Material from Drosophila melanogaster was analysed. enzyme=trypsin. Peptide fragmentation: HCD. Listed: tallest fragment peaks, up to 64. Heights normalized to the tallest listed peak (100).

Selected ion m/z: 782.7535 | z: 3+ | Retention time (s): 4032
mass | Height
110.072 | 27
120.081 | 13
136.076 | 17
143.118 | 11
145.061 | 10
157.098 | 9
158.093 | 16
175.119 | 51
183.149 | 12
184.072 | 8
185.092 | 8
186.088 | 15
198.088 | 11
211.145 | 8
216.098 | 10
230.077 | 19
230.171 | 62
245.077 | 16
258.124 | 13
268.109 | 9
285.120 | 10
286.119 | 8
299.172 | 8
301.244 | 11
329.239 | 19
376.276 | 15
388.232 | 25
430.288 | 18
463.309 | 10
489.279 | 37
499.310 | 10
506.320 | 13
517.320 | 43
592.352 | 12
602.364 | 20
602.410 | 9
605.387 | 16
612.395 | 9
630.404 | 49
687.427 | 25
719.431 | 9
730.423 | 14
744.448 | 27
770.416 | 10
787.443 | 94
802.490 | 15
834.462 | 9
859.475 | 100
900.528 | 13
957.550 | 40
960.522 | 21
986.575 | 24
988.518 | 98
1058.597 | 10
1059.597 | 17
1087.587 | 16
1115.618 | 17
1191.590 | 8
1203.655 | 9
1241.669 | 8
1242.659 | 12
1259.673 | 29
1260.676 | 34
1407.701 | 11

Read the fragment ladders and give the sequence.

Converting the precursor at m/z 782.7535 (3+) to neutral mass gives 2345.239 Da.

We read the y series from the C-terminus, starting from water plus a proton (19.018):
y1 175.119: +156.101 = R
y 388.232: +213.113 = possibly G + R, or N + V (order not shown)
y 489.279: +101.047 = T
y 602.364: +113.085 = L/I
y 730.423: +128.059 = Q
y 787.443: +57.020 = G
y 900.528: +113.085 = L/I
y 957.550: +57.022 = G
y 1058.597: +101.047 = T
y 1115.618: +57.021 = G
y 1259.673: +144.055 = possibly G + S (order not shown)
From the last y ion up to MH+: 1086.57 = a gap (residues unknown)

b ladder, starting at 1.007 for a proton, read from the N-terminus:
b1 329.239: +328.232 = V with the terminal +229.16
b2 430.288: +101.049 = T
b3 517.320: +87.032 = S
b4 630.404: +113.084 = L/I
b5 687.427: +57.023 = G
b6 744.448: +57.021 = G
b7 859.475: +115.027 = D
b8 988.518: +129.043 = E
b9 1087.587: +99.069 = V

Result: (tmt)-VTSLGGDEV<gap 144.055>GTGLGQLT<gap 213.113>R, incomplete where a mass is shown. L = Leu or Ile.

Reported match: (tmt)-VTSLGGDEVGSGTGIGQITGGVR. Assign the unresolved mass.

- GS: calculated 144.053, observed 144.055
- GGV: calculated 213.111, observed 213.113
The peptide's calculated mass is 2345.239 Da.

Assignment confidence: almost certain, 99%
Peak annotations:
- 145.061: int(GS)
- 157.098: int(VG)
- 158.093: y1-NH3
- 175.119: y1
- 186.088: int(GQ)
- 198.088: int(GTG-H2O)
- 216.098: int(GTG)
- 230.077: int(GGD)
- 230.171: intact tag
- 245.077: int(DE)
- 299.172: int(IGQ)
- 301.244: a1
- 329.239: b1
- 388.232: y4
- 430.288: b2
- 489.279: y5
- 499.310: b3-H2O
- 517.320: b3
- 602.364: y6
- 602.410: a4
- 612.395: b4-H2O
- 630.404: b4
- 687.427: b5
- 730.423: y7
- 744.448: b6
- 770.416: y8-NH3
- 787.443: y8
- 859.475: b7
- 900.528: y9
- 957.550: y10
- 960.522: a8
- 988.518: b8
- 1058.597: y11
- 1059.597: a9
- 1087.587: b9
- 1115.618: y12
- 1241.669: y14-H2O
- 1259.673: y14
- 1260.676: y14 iso1